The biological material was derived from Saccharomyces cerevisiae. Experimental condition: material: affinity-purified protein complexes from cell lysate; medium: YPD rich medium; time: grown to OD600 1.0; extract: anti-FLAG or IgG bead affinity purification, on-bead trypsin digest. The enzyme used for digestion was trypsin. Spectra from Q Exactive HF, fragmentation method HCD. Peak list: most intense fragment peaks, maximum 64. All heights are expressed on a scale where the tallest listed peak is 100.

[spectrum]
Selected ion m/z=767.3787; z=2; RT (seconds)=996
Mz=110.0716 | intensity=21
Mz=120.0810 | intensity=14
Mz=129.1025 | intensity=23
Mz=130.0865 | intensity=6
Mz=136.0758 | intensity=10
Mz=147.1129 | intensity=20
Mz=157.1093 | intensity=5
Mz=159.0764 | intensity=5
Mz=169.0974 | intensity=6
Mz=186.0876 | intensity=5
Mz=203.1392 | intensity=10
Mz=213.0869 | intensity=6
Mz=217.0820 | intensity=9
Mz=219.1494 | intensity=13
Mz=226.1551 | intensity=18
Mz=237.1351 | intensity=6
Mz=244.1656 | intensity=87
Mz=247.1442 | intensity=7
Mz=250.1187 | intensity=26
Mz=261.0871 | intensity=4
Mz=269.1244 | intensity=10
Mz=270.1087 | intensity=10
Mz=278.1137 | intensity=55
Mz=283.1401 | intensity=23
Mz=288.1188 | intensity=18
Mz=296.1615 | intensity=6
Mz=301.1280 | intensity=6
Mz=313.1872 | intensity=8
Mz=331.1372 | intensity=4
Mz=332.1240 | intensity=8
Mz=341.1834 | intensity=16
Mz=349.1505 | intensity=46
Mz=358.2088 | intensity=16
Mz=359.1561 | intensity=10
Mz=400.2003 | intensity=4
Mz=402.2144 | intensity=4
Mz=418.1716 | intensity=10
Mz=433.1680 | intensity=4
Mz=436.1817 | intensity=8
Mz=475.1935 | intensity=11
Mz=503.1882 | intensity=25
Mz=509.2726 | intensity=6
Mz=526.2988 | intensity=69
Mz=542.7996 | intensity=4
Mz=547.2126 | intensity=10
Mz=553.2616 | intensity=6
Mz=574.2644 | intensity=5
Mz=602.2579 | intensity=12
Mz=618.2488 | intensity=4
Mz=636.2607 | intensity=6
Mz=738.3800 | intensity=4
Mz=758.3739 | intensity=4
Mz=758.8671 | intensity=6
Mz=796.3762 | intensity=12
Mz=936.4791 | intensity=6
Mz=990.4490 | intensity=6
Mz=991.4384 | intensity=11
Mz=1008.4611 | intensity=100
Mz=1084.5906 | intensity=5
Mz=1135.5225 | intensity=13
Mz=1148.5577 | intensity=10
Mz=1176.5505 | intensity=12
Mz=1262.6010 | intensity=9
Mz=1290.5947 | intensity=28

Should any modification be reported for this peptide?
No.

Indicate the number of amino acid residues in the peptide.
It contains 13 residues.

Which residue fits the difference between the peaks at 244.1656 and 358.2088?
gap=114.0432; residue=asparagine (N); residue mass=114.0429

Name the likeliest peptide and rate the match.
RPFYTMPDPANPK
Confidence: 99%
Other contenders: nothing close

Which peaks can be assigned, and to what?
b8 1008.4611
y2 244.1656
y5 526.2988
b11 1290.5947
internal-PAN 283.1401
y1-H2O 129.1025
y1 147.1129
y2-H2O 226.1551
y3 358.2088
y3-NH3 341.1834
imm. F 120.0810
b10 1176.5505
b6 796.3762
b8-NH3 991.4384
imm. Y 136.0758
a10 1148.5577
a11 1262.6010
y1-NH3 130.0865
precursor-NH3++ 758.8671
b2-NH3 237.1351
internal-PD 213.0869
y5-NH3 509.2726
b8-H2O 990.4490
internal-PA 169.0974
b9++ 553.2616
internal-AN 186.0876
precursor-H2O++ 758.3739
y7 738.3800